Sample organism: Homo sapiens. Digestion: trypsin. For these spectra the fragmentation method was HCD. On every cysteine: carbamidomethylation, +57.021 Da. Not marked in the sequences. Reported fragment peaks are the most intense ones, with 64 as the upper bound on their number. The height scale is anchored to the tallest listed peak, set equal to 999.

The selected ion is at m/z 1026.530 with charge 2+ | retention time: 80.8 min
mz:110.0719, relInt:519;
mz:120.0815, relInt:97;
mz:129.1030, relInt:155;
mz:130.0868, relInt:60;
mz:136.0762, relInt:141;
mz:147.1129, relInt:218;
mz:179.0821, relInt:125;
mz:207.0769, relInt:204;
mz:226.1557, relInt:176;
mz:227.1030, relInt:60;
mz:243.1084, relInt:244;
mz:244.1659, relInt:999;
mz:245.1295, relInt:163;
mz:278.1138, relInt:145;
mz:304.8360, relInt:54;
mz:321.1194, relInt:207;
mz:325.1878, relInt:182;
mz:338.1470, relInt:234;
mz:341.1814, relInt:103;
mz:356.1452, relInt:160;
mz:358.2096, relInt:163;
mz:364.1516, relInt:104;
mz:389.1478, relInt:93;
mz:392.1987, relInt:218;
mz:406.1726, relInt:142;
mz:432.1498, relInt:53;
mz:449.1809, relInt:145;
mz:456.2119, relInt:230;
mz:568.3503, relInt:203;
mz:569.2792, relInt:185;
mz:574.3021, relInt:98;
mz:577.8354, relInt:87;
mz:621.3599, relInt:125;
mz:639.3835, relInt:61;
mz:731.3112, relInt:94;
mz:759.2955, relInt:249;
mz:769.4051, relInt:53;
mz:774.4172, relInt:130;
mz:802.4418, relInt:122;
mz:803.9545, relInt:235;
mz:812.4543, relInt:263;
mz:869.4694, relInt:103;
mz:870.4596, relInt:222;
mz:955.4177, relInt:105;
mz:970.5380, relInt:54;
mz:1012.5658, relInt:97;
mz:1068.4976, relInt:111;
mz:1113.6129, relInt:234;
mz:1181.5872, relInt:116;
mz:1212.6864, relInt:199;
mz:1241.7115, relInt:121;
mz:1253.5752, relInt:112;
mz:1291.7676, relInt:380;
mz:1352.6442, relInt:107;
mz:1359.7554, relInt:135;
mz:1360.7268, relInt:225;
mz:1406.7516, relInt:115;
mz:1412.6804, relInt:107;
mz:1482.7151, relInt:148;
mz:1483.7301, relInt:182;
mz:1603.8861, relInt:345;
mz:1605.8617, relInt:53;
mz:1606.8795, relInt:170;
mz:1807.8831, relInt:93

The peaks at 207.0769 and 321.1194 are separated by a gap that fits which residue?
Gap: 114.0425 | Match: asparagine (N) | Residue mass: 114.0429

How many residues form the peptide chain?
Length: 17 residues.

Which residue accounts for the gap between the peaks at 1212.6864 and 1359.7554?
The gap amounts to 147.0690; the matching residue is phenylalanine (F) at residue mass 147.0684.

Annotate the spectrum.
244.17: y2; 1603.89: y14; 812.45: y7; 1113.61: y10; 456.21: internal PDDK; 147.11: y1; 392.20: internal PFF; 321.12: b2; 207.08: b1; 1212.69: y11; 226.16: y2-H2O; 129.10: y1-H2O; 449.18: b3; 136.08: immonium Y; 1359.76: y12; 179.08: a1; 802.44: y14++; 1012.57: y9; 120.08: immonium F; 130.09: y1-NH3; 432.15: b3-NH3

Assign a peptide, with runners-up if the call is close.
[Carbamyl]-YNQPFFVTSLPDDKIPK, 99%

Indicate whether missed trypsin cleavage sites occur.
1 in total, after K14.

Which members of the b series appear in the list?
b1, b2 and b3.

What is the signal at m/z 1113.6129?
What appears at m/z 1113.6129 is y10, namely the last 10 residues (TSLPDDKIPK), charge 1+.

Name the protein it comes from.
Tripeptidyl-peptidase 2 (TPP2, P29144), residues 945 to 961.